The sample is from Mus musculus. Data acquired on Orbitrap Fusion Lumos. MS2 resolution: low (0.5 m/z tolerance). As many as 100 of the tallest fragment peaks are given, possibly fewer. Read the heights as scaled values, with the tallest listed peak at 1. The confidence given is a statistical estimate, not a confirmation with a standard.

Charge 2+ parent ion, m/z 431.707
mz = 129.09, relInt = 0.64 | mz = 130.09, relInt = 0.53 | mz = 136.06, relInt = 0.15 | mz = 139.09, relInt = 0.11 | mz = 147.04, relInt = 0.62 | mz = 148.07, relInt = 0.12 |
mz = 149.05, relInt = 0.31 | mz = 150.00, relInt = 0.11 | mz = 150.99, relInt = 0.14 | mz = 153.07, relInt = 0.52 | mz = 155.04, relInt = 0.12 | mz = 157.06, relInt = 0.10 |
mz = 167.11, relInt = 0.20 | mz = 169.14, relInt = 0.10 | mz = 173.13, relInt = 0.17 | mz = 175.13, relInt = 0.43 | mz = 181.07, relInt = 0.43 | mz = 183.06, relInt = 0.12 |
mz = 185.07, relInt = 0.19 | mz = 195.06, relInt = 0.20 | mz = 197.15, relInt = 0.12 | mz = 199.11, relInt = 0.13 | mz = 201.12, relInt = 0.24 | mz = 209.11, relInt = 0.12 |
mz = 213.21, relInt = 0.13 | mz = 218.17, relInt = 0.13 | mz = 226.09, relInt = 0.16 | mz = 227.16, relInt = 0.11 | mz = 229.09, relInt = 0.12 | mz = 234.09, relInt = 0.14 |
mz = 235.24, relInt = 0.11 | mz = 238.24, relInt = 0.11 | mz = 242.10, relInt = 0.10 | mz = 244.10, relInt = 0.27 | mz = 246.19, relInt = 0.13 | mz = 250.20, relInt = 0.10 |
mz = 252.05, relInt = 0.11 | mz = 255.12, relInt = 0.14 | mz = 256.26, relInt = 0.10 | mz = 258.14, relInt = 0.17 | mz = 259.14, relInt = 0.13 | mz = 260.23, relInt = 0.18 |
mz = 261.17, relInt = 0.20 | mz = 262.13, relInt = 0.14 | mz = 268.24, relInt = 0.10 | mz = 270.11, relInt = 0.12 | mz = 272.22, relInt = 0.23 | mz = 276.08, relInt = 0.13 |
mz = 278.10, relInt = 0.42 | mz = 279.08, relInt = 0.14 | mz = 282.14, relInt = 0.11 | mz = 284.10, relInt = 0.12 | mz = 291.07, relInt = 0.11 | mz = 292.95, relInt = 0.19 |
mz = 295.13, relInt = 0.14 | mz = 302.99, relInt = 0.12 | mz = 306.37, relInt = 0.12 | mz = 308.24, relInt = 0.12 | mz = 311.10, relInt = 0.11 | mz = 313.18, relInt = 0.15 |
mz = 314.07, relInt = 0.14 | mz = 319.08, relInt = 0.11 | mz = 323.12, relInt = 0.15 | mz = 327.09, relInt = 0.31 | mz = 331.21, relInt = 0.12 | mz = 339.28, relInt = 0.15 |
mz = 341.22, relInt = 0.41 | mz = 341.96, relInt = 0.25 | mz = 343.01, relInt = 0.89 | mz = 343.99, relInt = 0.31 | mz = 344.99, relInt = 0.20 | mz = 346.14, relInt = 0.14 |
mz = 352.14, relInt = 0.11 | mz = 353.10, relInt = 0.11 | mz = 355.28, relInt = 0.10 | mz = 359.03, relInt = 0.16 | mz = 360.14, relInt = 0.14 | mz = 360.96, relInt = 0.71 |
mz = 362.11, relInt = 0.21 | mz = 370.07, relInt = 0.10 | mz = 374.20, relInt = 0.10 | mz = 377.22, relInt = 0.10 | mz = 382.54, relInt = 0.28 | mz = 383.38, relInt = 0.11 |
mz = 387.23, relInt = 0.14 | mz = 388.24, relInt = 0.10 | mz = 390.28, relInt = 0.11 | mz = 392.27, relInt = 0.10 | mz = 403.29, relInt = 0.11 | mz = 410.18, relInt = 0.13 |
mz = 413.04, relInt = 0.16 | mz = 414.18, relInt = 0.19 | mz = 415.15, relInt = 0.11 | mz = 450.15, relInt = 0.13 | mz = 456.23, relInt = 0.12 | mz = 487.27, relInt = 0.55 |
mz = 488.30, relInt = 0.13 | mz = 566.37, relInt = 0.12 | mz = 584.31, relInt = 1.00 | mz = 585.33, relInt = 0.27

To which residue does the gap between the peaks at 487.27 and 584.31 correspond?
The two peaks differ by 97.04; this matches proline (P), residue mass 97.05.

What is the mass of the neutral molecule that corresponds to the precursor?
By the relation M = (m/z − 1.00728) × 2, M is 861.399 Da.

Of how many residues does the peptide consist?
The peptide has 7 residues.

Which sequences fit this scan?
PT[Phospho]PPKDK, probability 0.85

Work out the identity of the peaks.
147.04 = y(1) +K, 390.28 = y(3) +KD, 487.27 = y(4) +P, 584.31 = y(5) +P, 129.09 = y(1)-18, 181.07 = b(2)-98, 278.10 = b(3)-98, 488.30 = y(4) 13C, 585.33 = y(5) 13C